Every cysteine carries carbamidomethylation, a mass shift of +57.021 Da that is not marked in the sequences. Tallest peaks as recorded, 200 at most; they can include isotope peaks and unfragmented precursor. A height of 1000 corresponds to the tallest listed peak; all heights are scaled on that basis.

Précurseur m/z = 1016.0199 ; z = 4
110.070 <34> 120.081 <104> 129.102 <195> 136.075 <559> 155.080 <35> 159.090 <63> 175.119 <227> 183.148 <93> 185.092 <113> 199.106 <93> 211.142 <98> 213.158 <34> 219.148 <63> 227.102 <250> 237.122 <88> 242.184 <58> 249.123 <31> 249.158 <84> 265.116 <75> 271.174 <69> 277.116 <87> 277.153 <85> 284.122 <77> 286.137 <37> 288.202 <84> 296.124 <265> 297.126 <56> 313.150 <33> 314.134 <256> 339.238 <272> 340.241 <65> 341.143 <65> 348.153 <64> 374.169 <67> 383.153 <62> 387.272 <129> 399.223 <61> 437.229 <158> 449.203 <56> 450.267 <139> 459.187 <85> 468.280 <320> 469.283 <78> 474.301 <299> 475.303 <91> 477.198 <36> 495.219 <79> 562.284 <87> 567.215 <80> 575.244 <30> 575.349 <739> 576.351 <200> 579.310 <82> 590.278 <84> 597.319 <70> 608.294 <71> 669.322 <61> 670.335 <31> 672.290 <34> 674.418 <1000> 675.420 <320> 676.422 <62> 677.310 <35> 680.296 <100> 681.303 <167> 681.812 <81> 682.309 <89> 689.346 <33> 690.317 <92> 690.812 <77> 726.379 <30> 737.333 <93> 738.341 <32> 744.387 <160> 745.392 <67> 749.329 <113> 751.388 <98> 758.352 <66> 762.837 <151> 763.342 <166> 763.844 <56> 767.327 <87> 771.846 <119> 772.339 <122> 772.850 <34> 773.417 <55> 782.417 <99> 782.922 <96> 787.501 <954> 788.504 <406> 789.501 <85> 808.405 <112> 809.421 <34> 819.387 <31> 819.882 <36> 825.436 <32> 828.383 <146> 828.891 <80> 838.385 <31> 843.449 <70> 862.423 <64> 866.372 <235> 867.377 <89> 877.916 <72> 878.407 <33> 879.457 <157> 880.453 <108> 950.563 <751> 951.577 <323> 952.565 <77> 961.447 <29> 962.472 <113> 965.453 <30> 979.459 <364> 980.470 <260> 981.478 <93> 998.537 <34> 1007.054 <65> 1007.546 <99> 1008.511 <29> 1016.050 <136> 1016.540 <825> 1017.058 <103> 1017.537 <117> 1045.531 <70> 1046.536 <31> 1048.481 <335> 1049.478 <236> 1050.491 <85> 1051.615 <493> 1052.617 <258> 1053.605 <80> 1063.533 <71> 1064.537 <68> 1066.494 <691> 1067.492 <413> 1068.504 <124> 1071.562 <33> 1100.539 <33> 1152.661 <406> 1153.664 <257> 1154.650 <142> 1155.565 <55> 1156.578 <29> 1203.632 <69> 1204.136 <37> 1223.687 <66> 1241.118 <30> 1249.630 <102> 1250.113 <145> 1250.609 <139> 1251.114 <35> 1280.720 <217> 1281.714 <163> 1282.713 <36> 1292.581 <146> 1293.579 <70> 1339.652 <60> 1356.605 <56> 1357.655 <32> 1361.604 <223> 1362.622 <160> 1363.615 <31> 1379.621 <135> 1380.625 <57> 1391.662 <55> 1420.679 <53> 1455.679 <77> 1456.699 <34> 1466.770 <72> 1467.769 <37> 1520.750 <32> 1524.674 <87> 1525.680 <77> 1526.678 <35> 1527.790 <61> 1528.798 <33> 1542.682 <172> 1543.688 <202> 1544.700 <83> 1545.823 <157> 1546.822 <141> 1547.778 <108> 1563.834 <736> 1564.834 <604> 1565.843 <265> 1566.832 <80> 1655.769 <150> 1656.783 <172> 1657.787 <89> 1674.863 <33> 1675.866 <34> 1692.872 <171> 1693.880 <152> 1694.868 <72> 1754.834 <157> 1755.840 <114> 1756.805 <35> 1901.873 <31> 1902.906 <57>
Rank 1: WLHGNEELSPESYLVFEPLKEPGEGATTYLVTSVLR, probability 99%
PTMs: none | Formula: C186H282N44O58 | Intensity explained: 75% | Bonds covered: 27 of 35 | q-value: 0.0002 | Measured neutral mass: 4060.050 Da | Residues whose order the peaks leave open: W1-H3, G4-N5, P10-E11, E17-K20, G23-E24
Peak labels: imm H = 110.070, imm F = 120.081, imm Y = 136.075, int PG = 155.080, imm W = 159.090, y1+ = 175.119, int PL-CO = 183.148, int SP = 185.092, int PE-CO = 199.106, int PL = 211.142, int LV = 213.158, int PE = 227.102, int TY-CO = 237.122, int LK = 242.184, int FE-CO = 249.123, int YL-CO = 249.158, int TY = 265.116, y2-NH3+ = 271.174, int FE = 277.116, int YL = 277.153, int EPG = 284.122, y2+ = 288.202, int SPE-H2O = 296.124, int SPE-H2O isotope = 297.126, int SPE = 314.134, int PLK = 339.238, int PLK isotope = 340.241, int PGEG = 341.143, int FEP = 374.169, y3+ = 387.272, b3+ = 437.229, int EPLK = 468.280, int EPLK isotope = 469.283, y4+ = 474.301, y4+ isotope = 475.303, int PESY = 477.198, y5+ = 575.349, y5+ isotope = 576.351, b5-H2O+ = 590.278, b5+ = 608.294, y6+ = 674.418, y6+ isotope = 675.420, y6+ 2nd isotope = 676.422, b12-H2O++ = 681.303, int PESYLV = 689.346, b12++ = 690.317, b6+ = 737.333, b6+ isotope = 738.341, b13-H2O++ = 762.837, b13-NH3++ = 763.342, b13-NH3++ isotope = 763.844, b13++ = 771.846, y15-H2O++ = 773.417, y15++ = 782.417, y15++ isotope = 782.922, y7+ = 787.501, y7+ isotope = 788.504, y7+ 2nd isotope = 789.501, b14-H2O++ = 819.387, b14-NH3++ = 819.882, b14++ = 828.383, b14++ isotope = 828.891, a7+ = 838.385, b7+ = 866.372, b7+ isotope = 867.377, b15++ = 877.916, y8+ = 950.563, b8-H2O+ = 961.447, b8+ = 979.459, b8+ isotope = 980.470, b8+ 2nd isotope = 981.478, y19-H2O++ = 1007.054, y19-NH3++ = 1007.546, b9-H2O+ = 1048.481, b9-H2O+ isotope = 1049.478, y9+ = 1051.615, y9+ isotope = 1052.617, b9+ = 1066.494, b9+ isotope = 1067.492, b9+ 2nd isotope = 1068.504, y20-H2O++ = 1071.562, y10+ = 1152.661, y10+ isotope = 1153.664, y22++ = 1203.632, y22++ isotope = 1204.136, y11+ = 1223.687, b21-NH3++ = 1241.118, b21++ = 1249.630, y12+ = 1280.720, y12+ isotope = 1281.714, y12+ 2nd isotope = 1282.713, b11+ = 1292.581, b11+ isotope = 1293.579, b12-H2O+ = 1361.604, b12+ = 1379.621, b12+ isotope = 1380.625, y14+ = 1466.770, y14+ isotope = 1467.769, b13-H2O+ = 1524.674, b13-H2O+ isotope = 1525.680, b13-H2O+ 2nd isotope = 1526.678, b13+ = 1542.682, b13+ isotope = 1543.688, b13+ 2nd isotope = 1544.700, y15-H2O+ = 1545.823, y15-H2O+ isotope = 1546.822, y15+ = 1563.834, y15+ isotope = 1564.834, y15+ 2nd isotope = 1565.843, b14+ = 1655.769, b14+ isotope = 1656.783, b14+ 2nd isotope = 1657.787, y16-H2O+ = 1674.863, y16-H2O+ isotope = 1675.866, y16+ = 1692.872, y16+ isotope = 1693.880, b15+ = 1754.834, b15+ isotope = 1755.840, b16+ = 1901.873

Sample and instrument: Digestion enzyme: trypsin. The mass spectrometer used was Orbitrap Fusion Lumos, with HCD as the fragmentation method.